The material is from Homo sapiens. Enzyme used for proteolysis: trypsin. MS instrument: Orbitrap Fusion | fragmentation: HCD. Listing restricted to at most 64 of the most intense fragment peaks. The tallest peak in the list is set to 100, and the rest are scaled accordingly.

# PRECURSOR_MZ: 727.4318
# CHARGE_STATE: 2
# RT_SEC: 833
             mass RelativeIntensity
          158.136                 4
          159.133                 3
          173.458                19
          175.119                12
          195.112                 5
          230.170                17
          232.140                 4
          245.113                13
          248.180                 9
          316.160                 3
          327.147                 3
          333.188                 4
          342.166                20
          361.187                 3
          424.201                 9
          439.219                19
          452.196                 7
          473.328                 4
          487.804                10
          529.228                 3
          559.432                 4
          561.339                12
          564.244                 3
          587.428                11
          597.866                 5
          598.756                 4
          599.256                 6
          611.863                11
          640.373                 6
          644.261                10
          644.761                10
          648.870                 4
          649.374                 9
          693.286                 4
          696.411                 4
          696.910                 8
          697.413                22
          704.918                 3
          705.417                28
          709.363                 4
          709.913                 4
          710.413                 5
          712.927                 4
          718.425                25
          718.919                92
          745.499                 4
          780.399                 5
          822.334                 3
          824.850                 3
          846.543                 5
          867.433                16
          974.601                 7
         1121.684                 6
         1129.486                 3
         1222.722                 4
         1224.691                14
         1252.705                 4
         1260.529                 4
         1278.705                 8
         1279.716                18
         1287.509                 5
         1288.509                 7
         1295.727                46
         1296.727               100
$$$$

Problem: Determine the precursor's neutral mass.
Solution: First m/z − 1.00728, then × 2: 1452.849 Da.

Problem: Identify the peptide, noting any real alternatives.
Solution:
1. [TMT6plex]-K[TMT6plex]SATQFTGR - 0.99

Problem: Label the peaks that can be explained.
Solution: y1 = 175.119, whole tag = 230.170, y2 = 232.140, y3-NH3 = 316.160, y3 = 333.188, b5(2+) = 487.804, a1 = 559.432, b6(2+) = 561.339, b1 = 587.428, b7(2+) = 611.863, b8(2+) = 640.373, y6 = 709.363, precursor-H2O(2+) = 718.425, precursor-NH3(2+) = 718.919, b3 = 745.499, y7 = 780.399, b4 = 846.543, y8 = 867.433, b5 = 974.601, b7 = 1222.722

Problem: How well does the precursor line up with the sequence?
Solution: theoretical_mz=727.4300; error=+2.5 ppm.

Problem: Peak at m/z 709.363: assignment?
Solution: m/z 709.363 corresponds to y6, i.e. the last 6 residues (TQFTGR), charge 1+.